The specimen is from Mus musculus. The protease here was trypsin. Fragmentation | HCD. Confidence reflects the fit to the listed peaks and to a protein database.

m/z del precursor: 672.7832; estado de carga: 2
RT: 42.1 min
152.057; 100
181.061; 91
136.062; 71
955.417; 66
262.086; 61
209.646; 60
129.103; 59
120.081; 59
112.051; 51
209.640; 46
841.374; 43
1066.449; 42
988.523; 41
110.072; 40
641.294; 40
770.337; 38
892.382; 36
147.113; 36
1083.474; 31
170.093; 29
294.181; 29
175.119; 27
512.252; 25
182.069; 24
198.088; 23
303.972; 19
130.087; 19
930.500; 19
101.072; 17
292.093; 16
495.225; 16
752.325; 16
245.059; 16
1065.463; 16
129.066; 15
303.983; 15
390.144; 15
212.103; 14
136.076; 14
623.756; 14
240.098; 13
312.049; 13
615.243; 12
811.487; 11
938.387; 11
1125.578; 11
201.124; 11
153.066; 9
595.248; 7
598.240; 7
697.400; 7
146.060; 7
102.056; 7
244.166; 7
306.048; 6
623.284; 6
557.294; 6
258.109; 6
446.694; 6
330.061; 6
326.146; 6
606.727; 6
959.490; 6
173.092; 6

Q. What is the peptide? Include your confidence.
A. NM[Oxidation]QNAEEW[Dioxidation]FK
Confidence: 90%

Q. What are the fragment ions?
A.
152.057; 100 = n/a
181.061; 91 = n/a
136.062; 71 = n/a
955.417; 66 = y7
262.086; 61 = b2
209.646; 60 = n/a
129.103; 59 = y1-H2O
120.081; 59 = imm F
112.051; 51 = n/a
209.640; 46 = n/a
841.374; 43 = y6
1066.449; 42 = y8-NH3
988.523; 41 = n/a
110.072; 40 = n/a
641.294; 40 = y4
770.337; 38 = y5
892.382; 36 = n/a
147.113; 36 = y1
1083.474; 31 = y8
170.093; 29 = n/a
294.181; 29 = y2
175.119; 27 = n/a
512.252; 25 = y3
182.069; 24 = n/a
198.088; 23 = b2-CH4SO
303.972; 19 = n/a
130.087; 19 = y1-NH3
930.500; 19 = n/a
101.072; 17 = imm Q
292.093; 16 = n/a
495.225; 16 = y3-NH3
752.325; 16 = y5-H2O
245.059; 16 = b2-NH3
1065.463; 16 = y8-H2O
129.066; 15 = n/a
303.983; 15 = n/a
390.144; 15 = b3
212.103; 14 = n/a
136.076; 14 = n/a
623.756; 14 = n/a
240.098; 13 = n/a
312.049; 13 = n/a
615.243; 12 = n/a
811.487; 11 = n/a
938.387; 11 = y7-NH3
1125.578; 11 = n/a
201.124; 11 = n/a
153.066; 9 = n/a
595.248; 7 = n/a
598.240; 7 = n/a
697.400; 7 = n/a
146.060; 7 = n/a
102.056; 7 = imm E
244.166; 7 = n/a
306.048; 6 = n/a
623.284; 6 = y4-H2O
557.294; 6 = n/a
258.109; 6 = n/a
446.694; 6 = n/a
330.061; 6 = n/a
326.146; 6 = b3-CH4SO
606.727; 6 = n/a
959.490; 6 = n/a
173.092; 6 = n/a

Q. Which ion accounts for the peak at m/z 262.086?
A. The signal at m/z 262.086 corresponds to b2, namely the first 2 residues (NM), charge 1+.

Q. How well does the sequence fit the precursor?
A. The computed m/z is 672.7799; the error is therefore +4.9 ppm.

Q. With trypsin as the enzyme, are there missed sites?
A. No.

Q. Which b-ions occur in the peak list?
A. b2 and b3.